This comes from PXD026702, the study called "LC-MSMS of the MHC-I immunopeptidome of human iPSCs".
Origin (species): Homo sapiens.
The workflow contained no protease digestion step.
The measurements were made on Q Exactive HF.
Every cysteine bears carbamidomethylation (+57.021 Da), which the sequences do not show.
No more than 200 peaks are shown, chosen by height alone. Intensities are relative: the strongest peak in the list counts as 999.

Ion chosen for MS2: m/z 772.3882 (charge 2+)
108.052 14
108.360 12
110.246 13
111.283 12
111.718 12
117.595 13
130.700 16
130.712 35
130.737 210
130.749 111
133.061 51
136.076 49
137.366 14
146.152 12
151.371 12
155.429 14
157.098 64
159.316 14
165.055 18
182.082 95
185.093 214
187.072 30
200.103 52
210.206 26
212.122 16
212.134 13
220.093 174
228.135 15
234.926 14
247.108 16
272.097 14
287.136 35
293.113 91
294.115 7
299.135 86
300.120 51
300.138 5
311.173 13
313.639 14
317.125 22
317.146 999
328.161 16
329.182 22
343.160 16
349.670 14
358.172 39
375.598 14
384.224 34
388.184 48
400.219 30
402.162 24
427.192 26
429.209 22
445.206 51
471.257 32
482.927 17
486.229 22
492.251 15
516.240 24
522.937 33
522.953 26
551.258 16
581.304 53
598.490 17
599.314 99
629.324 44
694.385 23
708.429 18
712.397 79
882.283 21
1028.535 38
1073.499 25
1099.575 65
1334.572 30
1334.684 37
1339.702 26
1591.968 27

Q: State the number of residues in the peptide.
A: A total of 15 residues.

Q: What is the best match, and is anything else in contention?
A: ISQAAQLSTQAQPSN (0.99)

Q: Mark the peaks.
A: 317.146 y3 | 185.093 int PS | 220.093 y2 | 599.314 b6 | 299.135 y3-H2O | 712.397 b7 | 1099.575 b11 | 157.098 int PS-CO | 581.304 b6-H2O | 200.103 int QA | 133.061 y1 | 300.120 y3-NH3 | 445.206 y4 | 388.184 int STQA | 358.172 int SQAA | 1028.535 b10 | 287.136 int SQA | 384.224 int AAQL | 471.257 b5 | 400.219 b4 | 427.192 y4-H2O | 516.240 y5 | 694.385 b7-H2O | 329.182 b3 | 429.209 int TQAQ | 328.161 int QAQ | 311.173 b3-H2O | 300.138 y3-H2O 13C

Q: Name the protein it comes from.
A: WW domain-containing adapter protein with coiled-coil (WAC, Q9BTA9), residues 420 to 434.